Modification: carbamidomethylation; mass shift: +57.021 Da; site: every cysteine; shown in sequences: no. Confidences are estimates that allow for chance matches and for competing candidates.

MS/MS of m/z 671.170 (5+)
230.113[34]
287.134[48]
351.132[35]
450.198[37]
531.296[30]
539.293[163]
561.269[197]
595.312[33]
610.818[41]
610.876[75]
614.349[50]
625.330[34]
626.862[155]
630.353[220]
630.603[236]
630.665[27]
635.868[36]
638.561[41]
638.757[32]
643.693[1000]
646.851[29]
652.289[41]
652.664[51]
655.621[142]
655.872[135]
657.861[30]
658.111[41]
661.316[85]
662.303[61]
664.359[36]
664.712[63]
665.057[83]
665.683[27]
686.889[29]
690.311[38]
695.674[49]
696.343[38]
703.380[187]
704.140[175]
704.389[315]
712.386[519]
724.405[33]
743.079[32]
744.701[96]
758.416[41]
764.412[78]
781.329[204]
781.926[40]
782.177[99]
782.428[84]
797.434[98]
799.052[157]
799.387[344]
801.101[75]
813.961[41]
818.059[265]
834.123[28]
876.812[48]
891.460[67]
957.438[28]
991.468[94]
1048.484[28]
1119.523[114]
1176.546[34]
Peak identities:
  531.296 b11-H2O^2+
  539.293 b5
  643.693 y18^3+
  686.889 y13^2+
  703.380 b14-H2O^2+
  712.386 b14^2+
  724.405 b7
  758.416 y21^3+
  801.101 y22^3+
  834.123 y23^3+
  876.812 y25^3+
Candidates, best first:
1. ARPVDGKGAVQTKDSRAIESPAPGIVARRSVY | 60%
Precursor neutral mass: 3350.814 Da

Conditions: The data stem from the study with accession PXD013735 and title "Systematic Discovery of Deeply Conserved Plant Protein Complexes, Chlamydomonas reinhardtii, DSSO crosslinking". Organism(s): Chlamydomonas reinhardtii. Recorded for this sample: run type: fraction series; strain: UTEX 90; material: whole-cell native extract; treatment: DSSO crosslinking (0.5 mM, 1 hour); extract: size exclusion chromatography fraction of native extract; fraction: SEC fraction 6. The proteins had been digested by chymotrypsin. MS instrument: Orbitrap Fusion Lumos | fragmentation: CID.